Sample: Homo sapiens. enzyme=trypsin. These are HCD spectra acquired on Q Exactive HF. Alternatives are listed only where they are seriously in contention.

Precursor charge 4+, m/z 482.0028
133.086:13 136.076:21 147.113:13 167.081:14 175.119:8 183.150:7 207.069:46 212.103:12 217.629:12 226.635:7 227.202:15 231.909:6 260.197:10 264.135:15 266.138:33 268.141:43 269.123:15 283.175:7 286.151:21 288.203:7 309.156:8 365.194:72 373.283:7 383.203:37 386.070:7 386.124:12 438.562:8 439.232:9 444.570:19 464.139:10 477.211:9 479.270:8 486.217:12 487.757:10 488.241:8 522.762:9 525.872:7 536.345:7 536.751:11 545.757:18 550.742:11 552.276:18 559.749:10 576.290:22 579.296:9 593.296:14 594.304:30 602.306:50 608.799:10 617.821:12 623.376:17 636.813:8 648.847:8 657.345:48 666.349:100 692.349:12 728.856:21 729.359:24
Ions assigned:
imm Y	136.076
y1	147.113
PN internal	212.103
y2	260.197
b2-H2O	268.141
b2-NH3	269.123
b2	286.151
PPN internal	309.156
b3-H2O	365.194
y3	373.283
b3	383.203
b8-H2O++	477.211
b8++	486.217
y4	536.345
b9-H2O++	550.742
y9-H2O++	552.276
b9++	559.749
b5-H2O	576.290
b5	594.304
y10++	617.821
y5	623.376
y11-H2O++	657.345
y11++	666.349
Ranked matches:
- ERPPNPIEFLASYLLK and a calcium ion in place of two protons (+37.947 Da), position not fixed by the fragments 90%
Protein: Protein dpy-30 homolog (DPY30, Q9C005)
Residues: 75-90
Organism: Homo sapiens
Observed mass: 1923.982 Da